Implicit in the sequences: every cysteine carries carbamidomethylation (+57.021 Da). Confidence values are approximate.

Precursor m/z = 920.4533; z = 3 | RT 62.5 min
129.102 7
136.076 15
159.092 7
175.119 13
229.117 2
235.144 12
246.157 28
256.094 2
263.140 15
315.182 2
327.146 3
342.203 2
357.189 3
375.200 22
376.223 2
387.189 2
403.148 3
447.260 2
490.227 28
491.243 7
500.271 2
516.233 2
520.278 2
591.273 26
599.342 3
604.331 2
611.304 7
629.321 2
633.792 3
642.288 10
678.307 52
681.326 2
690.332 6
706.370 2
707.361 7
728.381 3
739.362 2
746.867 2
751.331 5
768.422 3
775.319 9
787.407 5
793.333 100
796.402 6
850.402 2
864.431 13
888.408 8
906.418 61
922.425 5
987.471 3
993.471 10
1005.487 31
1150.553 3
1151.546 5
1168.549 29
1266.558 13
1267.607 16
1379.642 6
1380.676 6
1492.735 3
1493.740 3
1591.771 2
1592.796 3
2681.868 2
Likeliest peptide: ASWKDYLEGTDILVYVLDSTDEAR (99%)
Mods: none
Molecular formula: C123H187N29O43
Mass error: +1.6 ppm
Organism: Homo sapiens
Stretches of unproven order: A1-Y6, G9-T10
Explained peaks: y7 = 793.333; y8 = 906.418; y6 = 678.307; y9 = 1005.487; y10 = 1168.549; y2 = 246.157; y4 = 490.227; y5 = 591.273; y3 = 375.200; y11 = 1267.607; immonium Y = 136.076; internal VY = 263.140; b11 = 1266.558; b7 = 864.431; y1 = 175.119; internal VY-CO = 235.144; b8 = 993.471; y7-H2O = 775.319; y8-H2O = 888.408; immonium W = 159.092; b12 = 1379.642; b12²⁺ = 690.332; b14²⁺ = 796.402; b10 = 1151.546; b14-H2O²⁺ = 787.407; b6 = 751.331; y9-H2O = 987.471; internal EGTD = 403.148; y10-H2O = 1150.553; b11²⁺ = 633.792; b13 iso1 = 1493.740; y3-H2O = 357.189; b3-H2O = 327.146; b13 = 1492.735; internal DIL = 342.203; internal GTDI = 387.189; b13²⁺ = 746.867; internal KDYL = 520.278; internal LVY = 376.223; internal DI = 229.117; internal WK = 315.182; b12-H2O²⁺ = 681.326

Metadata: The sample was prepared from Homo sapiens. Protein digestion was performed with trypsin. The fragments were produced by HCD.